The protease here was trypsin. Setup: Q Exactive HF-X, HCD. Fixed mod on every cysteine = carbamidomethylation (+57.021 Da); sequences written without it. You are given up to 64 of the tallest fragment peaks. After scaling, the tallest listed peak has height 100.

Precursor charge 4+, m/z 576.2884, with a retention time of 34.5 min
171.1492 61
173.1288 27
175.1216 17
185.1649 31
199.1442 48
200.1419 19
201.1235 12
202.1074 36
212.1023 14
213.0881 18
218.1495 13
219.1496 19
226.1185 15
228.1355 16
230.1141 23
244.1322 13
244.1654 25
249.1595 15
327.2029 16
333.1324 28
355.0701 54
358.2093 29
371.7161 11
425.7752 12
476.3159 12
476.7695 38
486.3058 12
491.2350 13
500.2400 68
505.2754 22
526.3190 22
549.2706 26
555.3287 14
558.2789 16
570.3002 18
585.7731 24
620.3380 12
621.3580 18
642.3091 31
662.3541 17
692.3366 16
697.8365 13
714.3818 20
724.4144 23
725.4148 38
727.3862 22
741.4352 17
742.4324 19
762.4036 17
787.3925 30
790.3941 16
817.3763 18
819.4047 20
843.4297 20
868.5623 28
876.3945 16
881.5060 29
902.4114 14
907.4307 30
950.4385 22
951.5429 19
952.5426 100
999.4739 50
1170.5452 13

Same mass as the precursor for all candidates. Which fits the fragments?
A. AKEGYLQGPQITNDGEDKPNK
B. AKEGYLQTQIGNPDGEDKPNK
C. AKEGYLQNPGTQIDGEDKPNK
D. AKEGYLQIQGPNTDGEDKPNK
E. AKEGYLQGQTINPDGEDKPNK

The answer is B.

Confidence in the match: confident
Marked peaks: 358.2093 y3 | 486.3058 y4 | 244.1322 y6 3+ | 787.3925 y7 | 902.4114 y8 | 999.4739 y9 | 500.2400 y9 2+ | 1170.5452 y11 | 585.7731 y11 2+ | 642.3091 y12 2+ | 200.1419 b2 | 549.2706 b5 | 662.3541 b6 | 790.3941 b7 | 491.2350 y9-H2O 2+ | 697.8365 y13-NH3 2+ | 692.3366 b13-NH3 2+